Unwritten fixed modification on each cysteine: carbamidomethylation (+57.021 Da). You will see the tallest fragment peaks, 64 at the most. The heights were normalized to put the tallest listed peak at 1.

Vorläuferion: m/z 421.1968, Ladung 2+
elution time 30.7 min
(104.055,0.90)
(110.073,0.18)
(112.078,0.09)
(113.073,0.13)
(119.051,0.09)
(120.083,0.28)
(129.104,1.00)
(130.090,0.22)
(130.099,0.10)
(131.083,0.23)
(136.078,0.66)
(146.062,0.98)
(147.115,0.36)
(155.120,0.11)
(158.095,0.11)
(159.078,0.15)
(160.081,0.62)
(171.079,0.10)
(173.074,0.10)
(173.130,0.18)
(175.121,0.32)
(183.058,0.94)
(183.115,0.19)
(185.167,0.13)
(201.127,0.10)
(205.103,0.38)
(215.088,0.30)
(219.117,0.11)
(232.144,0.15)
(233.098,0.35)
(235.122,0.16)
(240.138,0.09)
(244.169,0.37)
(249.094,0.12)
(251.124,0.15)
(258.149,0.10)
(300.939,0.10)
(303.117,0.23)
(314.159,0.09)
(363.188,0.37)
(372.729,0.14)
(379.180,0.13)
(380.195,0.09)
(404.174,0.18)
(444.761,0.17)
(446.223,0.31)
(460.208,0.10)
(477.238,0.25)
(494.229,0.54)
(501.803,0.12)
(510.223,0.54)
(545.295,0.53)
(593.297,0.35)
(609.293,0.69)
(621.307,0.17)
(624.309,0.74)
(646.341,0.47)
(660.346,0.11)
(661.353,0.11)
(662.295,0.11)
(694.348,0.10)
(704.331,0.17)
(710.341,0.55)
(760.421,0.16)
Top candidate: MTVMM[Oxidation]GR
Reliability: low
Alternatives: MTVM[Oxidation]MGR (low)
Measured neutral mass: 840.379 Da
Peak assignments, taking the likeliest candidate:
| m/z | ion |
|---|---|
| 104.055 | Imm-M |
| 609.293 | y5 |
| 710.341 | y6 |
| 510.223 | y4 |
| 545.295 | y5-CH4SO |
| 646.341 | y6-CH4SO |
| 205.103 | a2 |
| 233.098 | b2 |
| 175.121 | y1 |
| 446.223 | y4-CH4SO |
| 215.088 | b2-H2O |
| 232.144 | y2 |
| 379.180 | y3 |
| 158.095 | y1-NH3 |
| 314.159 | b3-H2O |

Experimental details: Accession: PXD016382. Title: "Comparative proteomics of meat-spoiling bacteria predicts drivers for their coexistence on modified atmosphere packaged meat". The sample: material: bacterial cells; medium: meat simulation medium; time: exponential growth phase. Digest: trypsin. MS instrument: Q Exactive HF-X | fragmentation: HCD.